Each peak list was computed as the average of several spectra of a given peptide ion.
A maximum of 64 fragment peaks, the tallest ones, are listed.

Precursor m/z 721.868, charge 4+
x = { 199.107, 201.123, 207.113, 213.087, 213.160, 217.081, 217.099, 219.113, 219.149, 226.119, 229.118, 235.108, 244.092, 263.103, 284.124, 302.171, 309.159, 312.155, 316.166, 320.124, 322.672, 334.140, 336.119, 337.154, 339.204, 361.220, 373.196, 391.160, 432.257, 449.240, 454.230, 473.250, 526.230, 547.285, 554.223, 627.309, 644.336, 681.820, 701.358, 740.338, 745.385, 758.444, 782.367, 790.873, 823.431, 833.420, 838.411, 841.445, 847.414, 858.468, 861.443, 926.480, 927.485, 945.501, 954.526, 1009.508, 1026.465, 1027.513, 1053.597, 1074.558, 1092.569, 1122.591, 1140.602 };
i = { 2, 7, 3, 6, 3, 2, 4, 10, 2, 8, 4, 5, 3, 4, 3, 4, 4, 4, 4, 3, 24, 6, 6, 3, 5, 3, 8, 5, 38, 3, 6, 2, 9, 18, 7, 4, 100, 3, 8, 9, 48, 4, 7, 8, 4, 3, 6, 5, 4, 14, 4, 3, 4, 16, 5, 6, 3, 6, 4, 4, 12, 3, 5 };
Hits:
1) AFDGYWGTKPQIDTLVFSITPDASVR (prob. 0.99)
PTMs: none; Molecular formula: C133H198N32O40; Intensity explained: 82%; Cleavages seen: 15 of 25; From protein: Dipeptide-binding protein (dppA, P23847); Position in protein: 228-253; Organism: Escherichia coli
Identified fragments:
199.107  internal TP
201.123  internal SI
207.113  internal FS-28
213.087  internal PD
213.160  internal LV
217.081  internal DT
217.099  internal FS-18
219.113  b2
226.119  internal PQ
229.118  internal ID
235.108  internal FS
263.103  internal FD
284.124  internal PDA
302.171  internal SIT
320.124  internal FDG
322.672  y6(2+)
334.140  b3
336.119  internal DGY
339.204  internal PQI
361.220  y3
373.196  y7(2+)
391.160  b4
432.257  y4
449.240  internal FSIT
454.230  internal PQID
473.250  y9(2+)
526.230  a5
547.285  y5
554.223  b5
627.309  y6-17
644.336  y6
745.385  y7
790.873  b14(2+)
838.411  b15-18(2+)
841.445  y8-17
847.414  b15(2+)
858.468  y8
927.485  y9-18
945.501  y9
1026.465  b9
1074.558  y10-18
1092.569  y10

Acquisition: Species sampled: Escherichia coli. Fragmentation was done with HCD.